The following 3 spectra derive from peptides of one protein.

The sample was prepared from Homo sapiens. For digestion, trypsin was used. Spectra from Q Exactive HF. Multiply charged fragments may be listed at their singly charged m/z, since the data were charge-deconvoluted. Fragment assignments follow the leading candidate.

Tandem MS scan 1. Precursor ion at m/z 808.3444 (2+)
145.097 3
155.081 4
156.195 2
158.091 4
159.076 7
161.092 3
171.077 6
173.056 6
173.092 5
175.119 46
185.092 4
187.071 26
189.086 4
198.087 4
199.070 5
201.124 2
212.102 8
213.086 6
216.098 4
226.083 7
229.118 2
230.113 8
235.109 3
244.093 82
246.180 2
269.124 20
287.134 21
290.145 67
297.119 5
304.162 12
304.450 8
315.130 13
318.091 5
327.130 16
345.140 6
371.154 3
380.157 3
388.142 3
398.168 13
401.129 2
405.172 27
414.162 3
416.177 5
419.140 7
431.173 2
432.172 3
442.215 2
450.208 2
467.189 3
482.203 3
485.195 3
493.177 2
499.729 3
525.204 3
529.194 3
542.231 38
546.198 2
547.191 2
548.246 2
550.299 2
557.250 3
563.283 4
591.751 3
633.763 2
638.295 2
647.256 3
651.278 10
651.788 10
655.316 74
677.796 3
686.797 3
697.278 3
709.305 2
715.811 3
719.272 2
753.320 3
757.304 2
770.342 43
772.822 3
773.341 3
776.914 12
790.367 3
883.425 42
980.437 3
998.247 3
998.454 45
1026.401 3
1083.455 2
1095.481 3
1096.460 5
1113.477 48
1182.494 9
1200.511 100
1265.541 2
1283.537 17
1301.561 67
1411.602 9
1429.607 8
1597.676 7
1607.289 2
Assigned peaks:
| m/z | ion |
|---|---|
| 175.119 | y1 |
| 290.145 | y2 |
| 405.172 | y3 |
| 542.231 | y4 |
| 655.316 | y5 |
| 770.342 | y6 |
| 883.425 | y7 |
| 442.215 | y7++ |
| 998.454 | y8 |
| 499.729 | y8++ |
| 1113.477 | y9 |
| 1200.511 | y10 |
| 1301.561 | y11 |
| 651.278 | y11++ |
| 686.797 | y12++ |
| 1429.607 | y13 |
| 772.822 | y14++ |
| 187.071 | b2 |
| 244.093 | b3 |
| 315.130 | b4 |
| 416.177 | b5 |
| 158.091 | y1-NH3 |
| 388.142 | y3-NH3 |
| 525.204 | y4-NH3 |
| 638.295 | y5-NH3 |
| 753.320 | y6-NH3 |
| 980.437 | y8-H2O |
| 1096.460 | y9-NH3 |
| 1182.494 | y10-H2O |
| 591.751 | y10-H2O++ |
| 1283.537 | y11-H2O |
| 677.796 | y12-H2O++ |
| 1411.602 | y13-H2O |
| 226.083 | b3-H2O |
| 297.119 | b4-H2O |
| 398.168 | b5-H2O |
| 485.195 | b6-H2O |
| 159.076 | a2 |
| 216.098 | a3 |
| 287.134 | a4 |
| 145.097 | AT-CO internal |
| 155.081 | AT-H2O internal |
| 161.092 | TS-CO internal |
| 171.077 | TS-H2O internal |
| 173.056 | DG internal |
| 173.092 | AT internal |
| 189.086 | TS internal |
| 201.124 | DL-CO internal |
| 212.102 | GAT-H2O internal |
| 229.118 | DL internal |
| 230.113 | GAT internal |
| 318.091 | SDD internal |
| 345.140 | DGAT internal |
| 419.140 | TSDD internal |
Interpretation: ADGATSDDLDLHDDR (confidence 99%)

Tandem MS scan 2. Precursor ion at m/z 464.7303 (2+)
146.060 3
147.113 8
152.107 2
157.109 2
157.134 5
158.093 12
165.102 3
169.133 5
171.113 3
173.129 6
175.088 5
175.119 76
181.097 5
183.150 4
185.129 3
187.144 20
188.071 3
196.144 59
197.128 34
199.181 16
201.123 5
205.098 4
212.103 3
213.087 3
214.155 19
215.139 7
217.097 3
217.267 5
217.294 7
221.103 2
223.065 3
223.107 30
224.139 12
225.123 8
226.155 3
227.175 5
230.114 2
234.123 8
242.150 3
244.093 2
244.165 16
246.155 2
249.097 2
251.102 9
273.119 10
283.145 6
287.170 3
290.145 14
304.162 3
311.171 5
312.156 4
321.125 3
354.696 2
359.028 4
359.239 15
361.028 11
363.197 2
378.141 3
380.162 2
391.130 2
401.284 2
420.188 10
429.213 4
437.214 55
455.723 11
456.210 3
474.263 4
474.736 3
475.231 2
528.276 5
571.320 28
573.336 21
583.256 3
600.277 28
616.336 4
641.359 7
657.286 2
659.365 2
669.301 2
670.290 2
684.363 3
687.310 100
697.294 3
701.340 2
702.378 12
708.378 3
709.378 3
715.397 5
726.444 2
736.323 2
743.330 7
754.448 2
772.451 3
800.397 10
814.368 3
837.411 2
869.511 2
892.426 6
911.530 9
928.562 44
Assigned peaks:
| m/z | ion |
|---|---|
| 175.119 | y1 |
| 290.145 | y2 |
| 437.214 | y3 |
| 600.277 | y4 |
| 687.310 | y5 |
| 800.397 | y6 |
| 242.150 | b2 |
| 157.109 | y1-H2O |
| 158.093 | y1-NH3 |
| 273.119 | y2-NH3 |
| 420.188 | y3-NH3 |
| 583.256 | y4-NH3 |
| 669.301 | y5-H2O |
| 224.139 | b2-H2O |
| 225.123 | b2-NH3 |
| 311.171 | b3-H2O |
| 312.156 | b3-NH3 |
| 736.323 | b6-H2O |
| 214.155 | a2 |
| 455.723 | prec-H2O++ |
| 173.129 | LS-CO internal |
| 201.123 | LS internal |
| 223.107 | SY-CO internal |
| 251.102 | SY internal |
Interpretation: QLSYFDR (confidence 99%)

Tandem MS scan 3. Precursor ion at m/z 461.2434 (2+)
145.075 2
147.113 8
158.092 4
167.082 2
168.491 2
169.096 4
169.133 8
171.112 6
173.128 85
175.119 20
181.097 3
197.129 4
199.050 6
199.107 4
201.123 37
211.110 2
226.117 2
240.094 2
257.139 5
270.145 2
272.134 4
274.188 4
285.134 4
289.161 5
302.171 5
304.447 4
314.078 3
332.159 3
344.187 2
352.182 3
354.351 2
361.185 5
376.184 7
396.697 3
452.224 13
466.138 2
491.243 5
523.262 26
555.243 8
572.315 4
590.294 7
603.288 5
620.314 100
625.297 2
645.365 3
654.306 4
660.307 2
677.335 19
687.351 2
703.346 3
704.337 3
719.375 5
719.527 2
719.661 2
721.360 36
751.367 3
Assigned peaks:
| m/z | ion |
|---|---|
| 175.119 | y1 |
| 289.161 | y2 |
| 452.224 | y3 |
| 523.262 | y4 |
| 620.314 | y5 |
| 721.360 | y6 |
| 361.185 | y6++ |
| 201.123 | b2 |
| 302.171 | b3 |
| 158.092 | y1-NH3 |
| 272.134 | y2-NH3 |
| 603.288 | y5-NH3 |
| 703.346 | y6-H2O |
| 704.337 | y6-NH3 |
| 352.182 | y6-H2O++ |
| 173.128 | a2 |
| 169.096 | PA internal |
| 171.112 | TP-CO internal |
| 181.097 | TP-H2O internal |
| 199.107 | TP internal |
| 270.145 | TPA internal |
| 332.159 | PAY internal |
Interpretation: TVTPAYNR (confidence 99%)

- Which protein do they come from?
  Tight junction protein 1 (TJP1, Q07157).